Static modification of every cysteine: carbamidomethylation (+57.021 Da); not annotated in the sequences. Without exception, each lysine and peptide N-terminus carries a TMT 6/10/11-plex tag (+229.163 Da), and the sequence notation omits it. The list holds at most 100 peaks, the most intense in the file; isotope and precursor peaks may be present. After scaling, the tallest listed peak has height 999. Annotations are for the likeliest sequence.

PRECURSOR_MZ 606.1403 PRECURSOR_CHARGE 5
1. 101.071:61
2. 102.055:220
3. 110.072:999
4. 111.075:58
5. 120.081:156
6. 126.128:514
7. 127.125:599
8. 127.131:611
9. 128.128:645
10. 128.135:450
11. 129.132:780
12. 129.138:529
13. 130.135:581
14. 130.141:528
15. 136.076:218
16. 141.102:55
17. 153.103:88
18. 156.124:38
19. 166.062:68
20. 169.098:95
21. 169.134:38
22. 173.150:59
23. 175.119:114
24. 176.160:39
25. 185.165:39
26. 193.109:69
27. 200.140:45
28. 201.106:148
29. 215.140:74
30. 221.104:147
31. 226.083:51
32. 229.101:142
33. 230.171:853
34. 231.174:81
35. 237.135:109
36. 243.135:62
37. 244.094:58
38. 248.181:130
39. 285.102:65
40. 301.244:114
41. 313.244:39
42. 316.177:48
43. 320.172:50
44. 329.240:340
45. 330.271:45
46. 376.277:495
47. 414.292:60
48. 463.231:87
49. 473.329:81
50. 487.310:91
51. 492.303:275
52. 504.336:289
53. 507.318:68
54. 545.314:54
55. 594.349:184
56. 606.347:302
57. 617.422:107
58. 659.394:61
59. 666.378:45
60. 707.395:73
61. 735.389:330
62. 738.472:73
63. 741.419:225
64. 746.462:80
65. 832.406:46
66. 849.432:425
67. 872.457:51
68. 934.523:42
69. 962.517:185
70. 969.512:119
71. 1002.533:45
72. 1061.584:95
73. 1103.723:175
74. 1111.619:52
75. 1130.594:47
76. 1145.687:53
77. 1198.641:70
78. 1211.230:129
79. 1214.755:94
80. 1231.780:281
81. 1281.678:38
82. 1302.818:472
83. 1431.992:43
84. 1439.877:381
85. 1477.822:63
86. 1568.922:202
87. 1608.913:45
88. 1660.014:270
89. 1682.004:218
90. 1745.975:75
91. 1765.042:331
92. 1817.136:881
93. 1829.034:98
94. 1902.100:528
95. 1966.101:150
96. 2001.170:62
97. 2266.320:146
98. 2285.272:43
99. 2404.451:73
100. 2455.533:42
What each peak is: {"110.072": "immonium H", "230.171": "intact tag", "129.132": "reporter", "128.128": "reporter", "127.131": "reporter", "127.125": "reporter", "130.135": "reporter", "129.138": "reporter", "130.141": "reporter", "1902.100": "y12-CH4SO", "126.128": "reporter", "376.277": "y1", "1302.818": "y7", "128.135": "reporter", "849.432": "b5", "1439.877": "y8", "329.240": "b1", "1765.042": "y11-CH4SO", "735.389": "b4", "504.336": "y2", "1231.780": "y6", "492.303": "b2", "102.055": "immonium E", "136.076": "immonium Y", "1682.004": "y10", "1568.922": "y9", "962.517": "b6", "1103.723": "y5", "1966.101": "y12", "301.244": "a1", "237.135": "int(VH)", "617.422": "y3", "1829.034": "y11", "1061.584": "b7", "1214.755": "y6-NH3", "487.310": "y2-NH3", "231.174": "intact tag isotope", "746.462": "y4", "215.140": "int(IE-CO)", "707.395": "a4", "1198.641": "b8", "285.102": "int(HM(ox))", "2001.170": "y13-CH4SO", "243.135": "int(IE)", "101.071": "immonium Q", "111.075": "immonium H isotope", "244.094": "int(NE)", "226.083": "int(NE-H2O)", "832.406": "b5-NH3", "934.523": "a6", "1281.678": "b9-CH4SO"}
Candidate: VYNENLVHM(ox)IEHAQKELQK
Conf.: confident, 99%
PTMs: oxidation on M9; Precursor mass error: +0.8 ppm; Bond coverage: 17 of 18; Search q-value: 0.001; Source protein: Pre-mRNA-splicing factor SPF27 (BCAS2, O75934)

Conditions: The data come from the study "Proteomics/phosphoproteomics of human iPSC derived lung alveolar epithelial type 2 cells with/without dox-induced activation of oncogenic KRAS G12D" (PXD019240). In terms of species, the sample is from Homo sapiens. Sample details: strain: iPSC line with NKX2-1 GFP and SFTPC tdTomato reporters; material: iPSC-derived alveolar epithelial type 2 cells; genotype: doxycycline-inducible KRAS G12D in AAVS1; extract: whole proteome; tmt mix: doxycycline vs vehicle. For digestion, trypsin was used. Mass spectrometer used: Q Exactive HF-X. Processing: isotope clusters collapsed and converted to charge 1; other peaks left as measured.